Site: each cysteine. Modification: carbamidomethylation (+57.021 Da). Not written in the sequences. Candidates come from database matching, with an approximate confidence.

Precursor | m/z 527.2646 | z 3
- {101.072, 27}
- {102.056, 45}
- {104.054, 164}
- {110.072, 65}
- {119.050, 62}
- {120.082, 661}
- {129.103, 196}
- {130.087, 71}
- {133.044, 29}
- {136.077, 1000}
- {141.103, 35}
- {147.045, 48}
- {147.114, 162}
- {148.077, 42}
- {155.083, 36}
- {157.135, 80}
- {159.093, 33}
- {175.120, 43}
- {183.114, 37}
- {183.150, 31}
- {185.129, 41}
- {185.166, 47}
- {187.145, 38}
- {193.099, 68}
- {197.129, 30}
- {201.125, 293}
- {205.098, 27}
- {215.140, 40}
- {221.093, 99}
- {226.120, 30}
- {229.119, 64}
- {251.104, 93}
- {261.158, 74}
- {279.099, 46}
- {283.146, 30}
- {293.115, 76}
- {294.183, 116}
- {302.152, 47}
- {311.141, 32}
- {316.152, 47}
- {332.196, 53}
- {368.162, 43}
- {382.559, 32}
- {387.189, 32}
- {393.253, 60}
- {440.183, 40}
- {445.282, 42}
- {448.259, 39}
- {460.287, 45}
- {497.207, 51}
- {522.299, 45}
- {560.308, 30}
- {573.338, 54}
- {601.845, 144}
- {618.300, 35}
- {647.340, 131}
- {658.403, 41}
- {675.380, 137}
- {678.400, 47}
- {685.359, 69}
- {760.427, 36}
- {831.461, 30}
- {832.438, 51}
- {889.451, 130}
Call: LCSSGLMAISDIANK (high) or LSCSGLMAISDIANK (very low)
The order of two neighbouring residues is in doubt.
Theoretical neutral mass: 1578.7746 Da; Matched intensity: 19%; Bond coverage: 9 of 14; Organism: Candida albicans; Neutral mass: 1578.772 Da
Peaks accounted for (top candidate): 104.05 = M immonium; 129.10 = y1-H2O; 130.09 = y1-NH3; 133.04 = C(cam) immonium; 147.11 = y1; 261.16 = y2; 332.20 = y3; 445.28 = y4; 560.31 = y5; 618.30 = b6; 647.34 = y6; 760.43 = y7; 831.46 = y8
Probably co-isolated: YGFYEVFK (2+, m/z 526.76): 221.09 = b2; 294.18 = y2; 368.16 = b3; 393.25 = y3; 522.30 = y4; 685.36 = y5; 889.45 = y7

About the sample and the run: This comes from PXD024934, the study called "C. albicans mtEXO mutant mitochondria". organism=Candida albicans. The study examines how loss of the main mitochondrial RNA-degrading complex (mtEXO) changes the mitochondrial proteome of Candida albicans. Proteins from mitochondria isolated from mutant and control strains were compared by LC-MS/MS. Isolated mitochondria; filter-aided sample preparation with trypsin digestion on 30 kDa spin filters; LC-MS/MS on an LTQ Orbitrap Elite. Experimental condition: material: isolated mitochondria; extract: FASP trypsin digest. Proteins were cut into peptides with trypsin. Fragmentation: HCD; instrument: LTQ Orbitrap Elite.